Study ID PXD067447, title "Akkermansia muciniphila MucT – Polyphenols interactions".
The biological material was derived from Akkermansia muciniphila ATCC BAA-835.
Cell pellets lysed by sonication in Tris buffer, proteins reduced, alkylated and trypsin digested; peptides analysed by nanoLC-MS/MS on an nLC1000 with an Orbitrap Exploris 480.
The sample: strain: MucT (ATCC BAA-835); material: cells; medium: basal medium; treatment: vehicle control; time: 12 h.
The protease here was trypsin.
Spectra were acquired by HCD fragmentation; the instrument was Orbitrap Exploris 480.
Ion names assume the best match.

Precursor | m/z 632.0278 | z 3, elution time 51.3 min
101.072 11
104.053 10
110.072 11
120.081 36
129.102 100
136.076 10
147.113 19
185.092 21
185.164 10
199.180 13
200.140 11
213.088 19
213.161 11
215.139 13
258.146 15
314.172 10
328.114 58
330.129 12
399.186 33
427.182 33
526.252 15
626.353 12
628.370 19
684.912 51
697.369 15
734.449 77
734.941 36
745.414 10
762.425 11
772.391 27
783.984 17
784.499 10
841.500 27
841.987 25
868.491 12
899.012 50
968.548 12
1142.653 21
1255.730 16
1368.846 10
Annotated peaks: y1-H2O = 129.102 | y12++ = 734.449 | b3 = 328.114 | y11++ = 684.912 | y15++ = 899.012 | a4 = 399.186 | b4 = 427.182 | y14++ = 841.500 | y9 = 1142.653 | a2 = 185.092 | b2 = 213.088 | y10++ = 628.370 | y1 = 147.113 | y13++ = 783.984 | y10 = 1255.730 | b5 = 526.252 | b12++ = 697.369 | y2-NH3 = 258.146 | p-NH3+++ = 626.353 | DDV internal = 330.129 | immonium Q = 101.072 | VL internal = 213.161 | VL-CO internal = 185.164 | DVV internal = 314.172
What it could be:
1. PDDVVLLEQIRDILQK (prob. 99%)
Mods: none; Molecular formula: C84H144N22O27; Calculated mass: 1893.0571 Da; Mass error: +2.3 ppm; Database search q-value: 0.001; Measured neutral mass: 1893.062 Da; Order taken from the database: E8-D12, I13-Q15